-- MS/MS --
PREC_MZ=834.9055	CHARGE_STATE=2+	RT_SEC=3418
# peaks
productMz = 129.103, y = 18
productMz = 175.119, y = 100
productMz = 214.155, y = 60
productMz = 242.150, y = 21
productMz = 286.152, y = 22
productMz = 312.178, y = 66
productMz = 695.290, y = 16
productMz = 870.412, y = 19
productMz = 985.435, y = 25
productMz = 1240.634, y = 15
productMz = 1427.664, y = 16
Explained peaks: 175.119 y1 +R, 312.178 y2 +H, 870.412 y8, 985.435 y9 +D, 242.150 b2 +QI, 214.155 a2
Leading candidate: QIIESLDSAIGDDHR
Conf.: good, 90%
Mods: none | Calculated mass: 1667.8115 Da | Mass error: -9.0 ppm | Bond coverage: 5 of 14 | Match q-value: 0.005 | Neutral mass: 1667.796 Da | Order not fixed by the main ion series: Q1-I2, I3-L6, S8-D13

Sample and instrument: Sample origin: Microbacterium sp. Sample details: strain: HG3. Digestion: trypsin. MS used: Q Exactive HF.